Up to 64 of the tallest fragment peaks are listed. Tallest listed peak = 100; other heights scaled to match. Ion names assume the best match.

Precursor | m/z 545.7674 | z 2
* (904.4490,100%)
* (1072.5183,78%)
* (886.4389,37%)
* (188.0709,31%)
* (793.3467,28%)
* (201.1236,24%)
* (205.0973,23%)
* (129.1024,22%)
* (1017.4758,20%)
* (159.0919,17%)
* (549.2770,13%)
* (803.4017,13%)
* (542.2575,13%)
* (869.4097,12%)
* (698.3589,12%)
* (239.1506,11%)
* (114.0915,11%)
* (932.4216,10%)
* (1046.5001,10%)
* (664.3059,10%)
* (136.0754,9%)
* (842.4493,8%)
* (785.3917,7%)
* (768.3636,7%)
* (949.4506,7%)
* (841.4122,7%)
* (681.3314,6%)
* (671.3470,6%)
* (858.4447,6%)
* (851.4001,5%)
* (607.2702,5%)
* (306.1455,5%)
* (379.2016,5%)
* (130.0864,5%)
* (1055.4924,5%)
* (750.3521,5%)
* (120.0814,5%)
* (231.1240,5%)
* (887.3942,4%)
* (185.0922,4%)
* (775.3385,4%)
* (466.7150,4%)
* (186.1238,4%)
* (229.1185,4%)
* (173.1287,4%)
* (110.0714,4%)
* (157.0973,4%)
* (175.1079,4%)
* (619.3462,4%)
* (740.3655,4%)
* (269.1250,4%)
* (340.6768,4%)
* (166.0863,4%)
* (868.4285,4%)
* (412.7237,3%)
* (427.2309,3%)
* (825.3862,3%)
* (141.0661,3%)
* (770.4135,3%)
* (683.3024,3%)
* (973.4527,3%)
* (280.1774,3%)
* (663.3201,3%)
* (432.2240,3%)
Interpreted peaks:
114.0915,a1
159.0919,imm(W)
205.0973,y1
280.1774,b2-H2O
306.1455,y2
340.6768,b5-H2O++
427.2309,b3
466.7150,y7-NH3++
542.2575,b4
549.2770,y4
664.3059,y5
681.3314,b5-NH3
698.3589,b5
768.3636,b6-NH3
775.3385,y6-H2O
785.3917,b6
793.3467,y6
858.4447,a7
868.4285,b7-H2O
869.4097,b7-NH3
886.4389,b7
932.4216,y7-NH3
949.4506,y7
First choice: [Acetyl]-VREDRSTW
Match confidence: confident, 99%
PTMs: acetylation on the N-terminus; Calculated mass: 1089.5203 Da; Mass error: -0.1 ppm; Explained intensity: 36%; Bonds covered: 7 of 7; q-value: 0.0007; Protein's organism: Caenorhabditis elegans; Observed mass: 1089.520 Da; Order not shown by the fragments: none

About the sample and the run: Taxonomy: Caenorhabditis elegans. Recorded for this sample: strain: syp-4::ha(ie29); gfp::cosa-1(meIs8); genotype: HA-tagged SYP-4, GFP-tagged COSA-1; material: meiotic nuclei from germline; time: young adult (48 hours after L1); medium: peptone-enriched nematode growth medium with E. coli OP50; treatment: bait: anti-HA antibody (SYP-4::HA); extract: anti-HA immunoprecipitation, in-gel digestion. Proteolytic enzyme: chymotrypsin.